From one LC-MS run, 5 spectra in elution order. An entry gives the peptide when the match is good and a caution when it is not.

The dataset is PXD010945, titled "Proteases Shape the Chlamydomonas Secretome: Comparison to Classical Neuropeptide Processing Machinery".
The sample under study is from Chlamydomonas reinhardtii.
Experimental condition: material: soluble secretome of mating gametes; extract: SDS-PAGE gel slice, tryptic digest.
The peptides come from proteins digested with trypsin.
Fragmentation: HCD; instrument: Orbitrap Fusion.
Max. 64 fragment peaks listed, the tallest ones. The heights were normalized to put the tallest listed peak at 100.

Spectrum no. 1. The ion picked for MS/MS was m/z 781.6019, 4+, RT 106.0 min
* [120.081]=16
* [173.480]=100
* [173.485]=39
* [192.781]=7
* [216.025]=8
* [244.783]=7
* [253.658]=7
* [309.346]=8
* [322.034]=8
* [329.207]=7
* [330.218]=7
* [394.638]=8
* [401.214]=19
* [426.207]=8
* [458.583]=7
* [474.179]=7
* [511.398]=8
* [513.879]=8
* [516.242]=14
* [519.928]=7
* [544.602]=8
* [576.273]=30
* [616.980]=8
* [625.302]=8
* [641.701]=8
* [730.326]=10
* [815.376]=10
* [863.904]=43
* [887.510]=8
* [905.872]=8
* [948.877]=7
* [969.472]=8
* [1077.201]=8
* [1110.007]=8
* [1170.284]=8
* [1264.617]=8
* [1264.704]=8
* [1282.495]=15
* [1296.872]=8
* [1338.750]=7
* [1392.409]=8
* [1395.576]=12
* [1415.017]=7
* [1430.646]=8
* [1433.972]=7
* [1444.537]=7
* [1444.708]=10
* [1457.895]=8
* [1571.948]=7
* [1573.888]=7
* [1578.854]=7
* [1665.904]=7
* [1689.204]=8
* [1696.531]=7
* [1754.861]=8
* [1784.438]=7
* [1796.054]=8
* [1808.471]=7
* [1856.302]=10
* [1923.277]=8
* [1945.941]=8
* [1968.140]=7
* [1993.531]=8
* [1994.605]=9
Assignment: DDDGDREFAGFGLPGIGSEYADAHIDPER selected as M+2
Est. probability: 0.60
Other contenders: none of these [0.40]
Neutral mass: 3122.378 Da (M+2 peak)
Marked peaks:
* [120.081]=16 [immonium F]
* [173.480]=100 [none]
* [173.485]=39 [none]
* [192.781]=7 [none]
* [216.025]=8 [none]
* [244.783]=7 [none]
* [253.658]=7 [none]
* [309.346]=8 [none]
* [322.034]=8 [none]
* [329.207]=7 [none]
* [330.218]=7 [none]
* [394.638]=8 [none]
* [401.214]=19 [y(3)]
* [426.207]=8 [none]
* [458.583]=7 [none]
* [474.179]=7 [none]
* [511.398]=8 [none]
* [513.879]=8 [none]
* [516.242]=14 [y(4)]
* [519.928]=7 [none]
* [544.602]=8 [none]
* [576.273]=30 [y(16)^3]
* [616.980]=8 [none]
* [625.302]=8 [none]
* [641.701]=8 [none]
* [730.326]=10 [y(13)^2]
* [815.376]=10 [y(15)^2]
* [863.904]=43 [y(16)^2]
* [887.510]=8 [none]
* [905.872]=8 [none]
* [948.877]=7 [none]
* [969.472]=8 [none]
* [1077.201]=8 [none]
* [1110.007]=8 [none]
* [1170.284]=8 [none]
* [1264.617]=8 [none]
* [1264.704]=8 [none]
* [1282.495]=15 [b(12)]
* [1296.872]=8 [none]
* [1338.750]=7 [none]
* [1392.409]=8 [none]
* [1395.576]=12 [b(13)]
* [1415.017]=7 [none]
* [1430.646]=8 [none]
* [1433.972]=7 [none]
* [1444.537]=7 [none]
* [1444.708]=10 [none]
* [1457.895]=8 [none]
* [1571.948]=7 [none]
* [1573.888]=7 [none]
* [1578.854]=7 [none]
* [1665.904]=7 [none]
* [1689.204]=8 [none]
* [1696.531]=7 [none]
* [1754.861]=8 [none]
* [1784.438]=7 [none]
* [1796.054]=8 [none]
* [1808.471]=7 [none]
* [1856.302]=10 [none]
* [1923.277]=8 [none]
* [1945.941]=8 [none]
* [1968.140]=7 [none]
* [1993.531]=8 [none]
* [1994.605]=9 [none]

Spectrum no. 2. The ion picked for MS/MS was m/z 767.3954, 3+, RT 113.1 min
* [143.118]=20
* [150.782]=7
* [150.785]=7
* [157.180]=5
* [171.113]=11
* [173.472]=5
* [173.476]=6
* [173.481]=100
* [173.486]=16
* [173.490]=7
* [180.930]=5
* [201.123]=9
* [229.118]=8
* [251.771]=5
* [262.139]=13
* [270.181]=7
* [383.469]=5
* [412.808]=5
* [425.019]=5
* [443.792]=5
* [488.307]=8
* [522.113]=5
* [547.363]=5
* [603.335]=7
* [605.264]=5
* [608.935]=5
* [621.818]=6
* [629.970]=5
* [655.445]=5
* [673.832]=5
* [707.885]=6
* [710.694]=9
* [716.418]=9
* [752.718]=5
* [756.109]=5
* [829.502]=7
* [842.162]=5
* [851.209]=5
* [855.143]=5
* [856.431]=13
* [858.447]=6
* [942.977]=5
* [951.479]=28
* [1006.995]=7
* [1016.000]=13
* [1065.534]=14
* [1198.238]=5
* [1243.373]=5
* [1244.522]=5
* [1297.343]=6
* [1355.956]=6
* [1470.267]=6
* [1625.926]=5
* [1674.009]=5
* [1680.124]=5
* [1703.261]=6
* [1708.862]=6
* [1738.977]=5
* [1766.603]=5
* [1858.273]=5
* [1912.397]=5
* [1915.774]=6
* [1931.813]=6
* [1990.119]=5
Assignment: AVVEGELDKIC[+47.9847]HEILDLLDK
Est. probability: 0.35
Other contenders: none of these [0.65]
Neutral mass: 2299.164 Da
Marked peaks:
* [143.118]=20 [a(2)]
* [150.782]=7 [none]
* [150.785]=7 [none]
* [157.180]=5 [none]
* [171.113]=11 [b(2)]
* [173.472]=5 [none]
* [173.476]=6 [none]
* [173.481]=100 [none]
* [173.486]=16 [none]
* [173.490]=7 [none]
* [180.930]=5 [none]
* [201.123]=9 [none]
* [229.118]=8 [none]
* [251.771]=5 [none]
* [262.139]=13 [y(2)]
* [270.181]=7 [b(3)]
* [383.469]=5 [none]
* [412.808]=5 [none]
* [425.019]=5 [none]
* [443.792]=5 [none]
* [488.307]=8 [y(4)]
* [522.113]=5 [none]
* [547.363]=5 [none]
* [603.335]=7 [y(5)]
* [605.264]=5 [none]
* [608.935]=5 [none]
* [621.818]=6 [none]
* [629.970]=5 [none]
* [655.445]=5 [none]
* [673.832]=5 [none]
* [707.885]=6 [none]
* [710.694]=9 [y(18)^3]
* [716.418]=9 [y(6)]
* [752.718]=5 [none]
* [756.109]=5 [none]
* [829.502]=7 [y(7)]
* [842.162]=5 [none]
* [851.209]=5 [none]
* [855.143]=5 [none]
* [856.431]=13 [none]
* [858.447]=6 [y(14)^2]
* [942.977]=5 [none]
* [951.479]=28 [y(16)^2]
* [1006.995]=7 [y(17)-H2O^2]
* [1016.000]=13 [y(17)^2]
* [1065.534]=14 [y(18)^2]
* [1198.238]=5 [none]
* [1243.373]=5 [none]
* [1244.522]=5 [none]
* [1297.343]=6 [none]
* [1355.956]=6 [none]
* [1470.267]=6 [none]
* [1625.926]=5 [none]
* [1674.009]=5 [none]
* [1680.124]=5 [none]
* [1703.261]=6 [none]
* [1708.862]=6 [none]
* [1738.977]=5 [none]
* [1766.603]=5 [none]
* [1858.273]=5 [none]
* [1912.397]=5 [none]
* [1915.774]=6 [none]
* [1931.813]=6 [none]
* [1990.119]=5 [none]

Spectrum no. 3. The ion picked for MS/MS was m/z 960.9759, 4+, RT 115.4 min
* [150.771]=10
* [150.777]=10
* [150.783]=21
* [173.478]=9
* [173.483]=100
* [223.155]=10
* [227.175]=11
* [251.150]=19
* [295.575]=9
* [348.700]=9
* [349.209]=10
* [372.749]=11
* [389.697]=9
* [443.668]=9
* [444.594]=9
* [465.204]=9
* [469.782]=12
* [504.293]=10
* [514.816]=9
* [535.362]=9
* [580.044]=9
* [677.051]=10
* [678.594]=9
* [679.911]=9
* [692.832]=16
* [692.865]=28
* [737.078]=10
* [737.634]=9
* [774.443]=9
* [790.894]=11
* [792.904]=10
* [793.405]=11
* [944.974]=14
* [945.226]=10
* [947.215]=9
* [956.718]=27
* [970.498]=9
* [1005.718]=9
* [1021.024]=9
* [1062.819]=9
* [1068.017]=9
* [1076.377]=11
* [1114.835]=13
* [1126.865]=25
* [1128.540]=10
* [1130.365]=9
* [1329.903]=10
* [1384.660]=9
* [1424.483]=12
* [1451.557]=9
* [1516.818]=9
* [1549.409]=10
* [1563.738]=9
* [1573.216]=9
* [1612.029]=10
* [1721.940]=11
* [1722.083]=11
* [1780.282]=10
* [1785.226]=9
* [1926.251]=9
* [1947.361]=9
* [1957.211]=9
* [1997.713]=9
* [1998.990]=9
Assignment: HLVIPHLGASTEEAEDNSAAM[+15.9949]AAETVKDFLETGTIR selected as M+1
Est. probability: 0.60
Other contenders: none of these [0.40]
Neutral mass: 3839.874 Da (M+1 peak)
Marked peaks:
* [150.771]=10 [none]
* [150.777]=10 [none]
* [150.783]=21 [none]
* [173.478]=9 [none]
* [173.483]=100 [none]
* [223.155]=10 [a(2)]
* [227.175]=11 [none]
* [251.150]=19 [b(2)]
* [295.575]=9 [none]
* [348.700]=9 [none]
* [349.209]=10 [b(6)^2]
* [372.749]=11 [none]
* [389.697]=9 [none]
* [443.668]=9 [none]
* [444.594]=9 [none]
* [465.204]=9 [none]
* [469.782]=12 [b(9)^2]
* [504.293]=10 [b(10)-H2O^2]
* [514.816]=9 [none]
* [535.362]=9 [none]
* [580.044]=9 [none]
* [677.051]=10 [none]
* [678.594]=9 [none]
* [679.911]=9 [none]
* [692.832]=16 [none]
* [692.865]=28 [b(13)^2]
* [737.078]=10 [none]
* [737.634]=9 [none]
* [774.443]=9 [none]
* [790.894]=11 [none]
* [792.904]=10 [b(15)^2]
* [793.405]=11 [b(15)^2 isotope]
* [944.974]=14 [none]
* [945.226]=10 [none]
* [947.215]=9 [none]
* [956.718]=27 [none]
* [970.498]=9 [y(18)^2]
* [1005.718]=9 [none]
* [1021.024]=9 [none]
* [1062.819]=9 [none]
* [1068.017]=9 [none]
* [1076.377]=11 [none]
* [1114.835]=13 [none]
* [1126.865]=25 [none]
* [1128.540]=10 [y(21)^2]
* [1130.365]=9 [none]
* [1329.903]=10 [none]
* [1384.660]=9 [none]
* [1424.483]=12 [none]
* [1451.557]=9 [none]
* [1516.818]=9 [none]
* [1549.409]=10 [none]
* [1563.738]=9 [y(30)-NH3^2]
* [1573.216]=9 [none]
* [1612.029]=10 [none]
* [1721.940]=11 [none]
* [1722.083]=11 [none]
* [1780.282]=10 [none]
* [1785.226]=9 [none]
* [1926.251]=9 [none]
* [1947.361]=9 [none]
* [1957.211]=9 [none]
* [1997.713]=9 [none]
* [1998.990]=9 [none]

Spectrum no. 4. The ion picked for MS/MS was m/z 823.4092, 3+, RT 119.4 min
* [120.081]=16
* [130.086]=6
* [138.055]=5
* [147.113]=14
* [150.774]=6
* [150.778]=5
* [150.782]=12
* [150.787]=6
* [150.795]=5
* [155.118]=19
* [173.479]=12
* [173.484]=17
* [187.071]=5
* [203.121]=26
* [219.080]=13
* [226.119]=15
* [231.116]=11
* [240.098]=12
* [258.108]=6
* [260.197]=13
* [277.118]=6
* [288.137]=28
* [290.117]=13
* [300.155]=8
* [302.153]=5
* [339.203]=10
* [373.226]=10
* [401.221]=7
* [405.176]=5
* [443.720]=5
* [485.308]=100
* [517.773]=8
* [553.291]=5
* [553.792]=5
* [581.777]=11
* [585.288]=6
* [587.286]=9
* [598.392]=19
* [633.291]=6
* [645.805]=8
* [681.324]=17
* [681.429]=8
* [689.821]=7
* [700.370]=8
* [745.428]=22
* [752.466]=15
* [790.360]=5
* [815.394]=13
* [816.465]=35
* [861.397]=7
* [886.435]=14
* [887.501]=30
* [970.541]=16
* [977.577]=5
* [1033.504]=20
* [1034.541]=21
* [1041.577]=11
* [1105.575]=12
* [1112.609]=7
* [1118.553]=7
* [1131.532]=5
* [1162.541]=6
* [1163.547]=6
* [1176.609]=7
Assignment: GGMLSSQ[+0.9840]GVSPAFAAAASAM[+15.9949]AKAAAAR selected as M+1
Est. probability: 0.45
Other contenders: GGMLSSQGVSPAFAAAASAM[+15.9949]AKAAAAR selected as M+2 [0.10]; none of these [0.45]
A deamidated peptide is hard to tell from a heavier isotope of the unmodified one.
Neutral mass: 2467.206 Da (M+1 peak)
Marked peaks, taking the likeliest candidate:
* [120.081]=16 [immonium F]
* [130.086]=6 [none]
* [138.055]=5 [none]
* [147.113]=14 [none]
* [150.774]=6 [none]
* [150.778]=5 [none]
* [150.782]=12 [none]
* [150.787]=6 [none]
* [150.795]=5 [none]
* [155.118]=19 [none]
* [173.479]=12 [none]
* [173.484]=17 [none]
* [187.071]=5 [none]
* [203.121]=26 [none]
* [219.080]=13 [none]
* [226.119]=15 [none]
* [231.116]=11 [none]
* [240.098]=12 [none]
* [258.108]=6 [none]
* [260.197]=13 [none]
* [277.118]=6 [none]
* [288.137]=28 [none]
* [290.117]=13 [none]
* [300.155]=8 [none]
* [302.153]=5 [none]
* [339.203]=10 [none]
* [373.226]=10 [none]
* [401.221]=7 [none]
* [405.176]=5 [none]
* [443.720]=5 [none]
* [485.308]=100 [none]
* [517.773]=8 [y(11)^2]
* [553.291]=5 [y(12)^2]
* [553.792]=5 [y(12)^2 isotope]
* [581.777]=11 [none]
* [585.288]=6 [none]
* [587.286]=9 [none]
* [598.392]=19 [none]
* [633.291]=6 [none]
* [645.805]=8 [none]
* [681.324]=17 [none]
* [681.429]=8 [none]
* [689.821]=7 [none]
* [700.370]=8 [none]
* [745.428]=22 [none]
* [752.466]=15 [none]
* [790.360]=5 [none]
* [815.394]=13 [none]
* [816.465]=35 [none]
* [861.397]=7 [none]
* [886.435]=14 [none]
* [887.501]=30 [none]
* [970.541]=16 [y(11)-CH4SO]
* [977.577]=5 [none]
* [1033.504]=20 [none]
* [1034.541]=21 [y(11)]
* [1041.577]=11 [y(12)-CH4SO]
* [1105.575]=12 [y(12)]
* [1112.609]=7 [y(13)-CH4SO]
* [1118.553]=7 [none]
* [1131.532]=5 [none]
* [1162.541]=6 [none]
* [1163.547]=6 [none]
* [1176.609]=7 [y(13)]

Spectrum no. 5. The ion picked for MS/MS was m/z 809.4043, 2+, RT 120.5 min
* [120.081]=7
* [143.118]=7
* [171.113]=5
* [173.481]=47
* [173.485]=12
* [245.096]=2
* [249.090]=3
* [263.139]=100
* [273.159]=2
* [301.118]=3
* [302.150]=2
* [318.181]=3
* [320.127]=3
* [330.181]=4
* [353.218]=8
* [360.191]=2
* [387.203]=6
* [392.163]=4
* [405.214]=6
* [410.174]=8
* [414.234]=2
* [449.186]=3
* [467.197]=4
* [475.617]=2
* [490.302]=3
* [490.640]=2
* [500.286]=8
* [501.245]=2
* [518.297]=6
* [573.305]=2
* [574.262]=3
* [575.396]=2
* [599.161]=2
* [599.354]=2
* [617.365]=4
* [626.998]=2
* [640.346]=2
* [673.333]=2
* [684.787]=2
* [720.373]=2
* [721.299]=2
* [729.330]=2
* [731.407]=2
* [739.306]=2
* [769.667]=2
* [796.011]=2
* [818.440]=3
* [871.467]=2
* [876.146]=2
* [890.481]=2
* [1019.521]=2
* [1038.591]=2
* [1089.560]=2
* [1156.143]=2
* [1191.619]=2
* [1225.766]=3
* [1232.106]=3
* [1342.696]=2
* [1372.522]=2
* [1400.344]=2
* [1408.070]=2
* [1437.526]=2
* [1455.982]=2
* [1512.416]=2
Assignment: AVFSLVNSAFATM[+15.9949]PF
Est. probability: 0.99
Neutral mass: 1616.794 Da
Marked peaks:
* [120.081]=7 [immonium F]
* [143.118]=7 [a(2)]
* [171.113]=5 [b(2)]
* [173.481]=47 [none]
* [173.485]=12 [none]
* [245.096]=2 [M[+15.9949]P internal]
* [249.090]=3 [TM[+15.9949] internal]
* [263.139]=100 [y(2)]
* [273.159]=2 [none]
* [301.118]=3 [none]
* [302.150]=2 [none]
* [318.181]=3 [b(3)]
* [320.127]=3 [ATM[+15.9949] internal]
* [330.181]=4 [none]
* [353.218]=8 [none]
* [360.191]=2 [none]
* [387.203]=6 [b(4)-H2O]
* [392.163]=4 [y(3)-H2O]
* [405.214]=6 [b(4)]
* [410.174]=8 [y(3)]
* [414.234]=2 [SLVN internal]
* [449.186]=3 [none]
* [467.197]=4 [FATM[+15.9949] internal]
* [475.617]=2 [none]
* [490.302]=3 [a(5)]
* [490.640]=2 [none]
* [500.286]=8 [b(5)-H2O]
* [501.245]=2 [none]
* [518.297]=6 [b(5)]
* [573.305]=2 [none]
* [574.262]=3 [none]
* [575.396]=2 [none]
* [599.161]=2 [none]
* [599.354]=2 [b(6)-H2O]
* [617.365]=4 [b(6)]
* [626.998]=2 [none]
* [640.346]=2 [none]
* [673.333]=2 [none]
* [684.787]=2 [none]
* [720.373]=2 [none]
* [721.299]=2 [none]
* [729.330]=2 [y(6)]
* [731.407]=2 [b(7)]
* [739.306]=2 [none]
* [769.667]=2 [none]
* [796.011]=2 [none]
* [818.440]=3 [b(8)]
* [871.467]=2 [b(9)-H2O]
* [876.146]=2 [none]
* [890.481]=2 [none]
* [1019.521]=2 [b(10)-NH3]
* [1038.591]=2 [none]
* [1089.560]=2 [none]
* [1156.143]=2 [none]
* [1191.619]=2 [none]
* [1225.766]=3 [none]
* [1232.106]=3 [none]
* [1342.696]=2 [none]
* [1372.522]=2 [none]
* [1400.344]=2 [none]
* [1408.070]=2 [none]
* [1437.526]=2 [none]
* [1455.982]=2 [none]
* [1512.416]=2 [none]